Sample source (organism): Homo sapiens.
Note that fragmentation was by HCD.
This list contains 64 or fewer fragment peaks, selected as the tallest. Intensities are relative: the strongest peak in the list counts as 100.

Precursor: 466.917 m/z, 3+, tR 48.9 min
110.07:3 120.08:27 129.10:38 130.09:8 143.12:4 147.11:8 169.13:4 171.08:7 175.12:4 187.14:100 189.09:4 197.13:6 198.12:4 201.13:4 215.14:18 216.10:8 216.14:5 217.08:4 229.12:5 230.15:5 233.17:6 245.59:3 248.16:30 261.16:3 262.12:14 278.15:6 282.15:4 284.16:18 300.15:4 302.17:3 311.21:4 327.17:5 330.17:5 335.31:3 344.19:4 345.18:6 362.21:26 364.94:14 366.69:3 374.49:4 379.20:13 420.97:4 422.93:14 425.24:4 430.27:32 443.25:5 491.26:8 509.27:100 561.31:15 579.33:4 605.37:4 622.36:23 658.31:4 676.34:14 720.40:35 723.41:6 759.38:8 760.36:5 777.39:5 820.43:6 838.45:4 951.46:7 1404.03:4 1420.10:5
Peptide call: KSTLMDTLFNTK
Posterior probability: 99%
Modified residues: none | Share of listed intensity explained: 77% | Bond coverage: 9 of 11
Fragment ions: 120.08 is imm. F, 129.10 is y1-18, 130.09 is y1-17, 147.11 is y1, 171.08 is internal ST-18, 187.14 is internal TL-28, 189.09 is internal ST, 197.13 is internal TL-18, 198.12 is b2-18, 215.14 is internal TL, 216.10 is internal NT, 216.14 is b2, 217.08 is internal DT, 230.15 is y2-18, 233.17 is internal LF-28, 248.16 is y2, 261.16 is internal LF, 262.12 is internal FN, 284.16 is internal STL-18, 300.15 is b3-17, 302.17 is internal STL, 344.19 is y3-18, 345.18 is y3-17, 362.21 is y3, 430.27 is b4, 491.26 is y4-18, 509.27 is y4, 561.31 is b5, 622.36 is y5, 676.34 is b6, 723.41 is y6, 759.38 is b7-18, 760.36 is b7-17, 777.39 is b7, 820.43 is y7-18, 951.46 is y8-18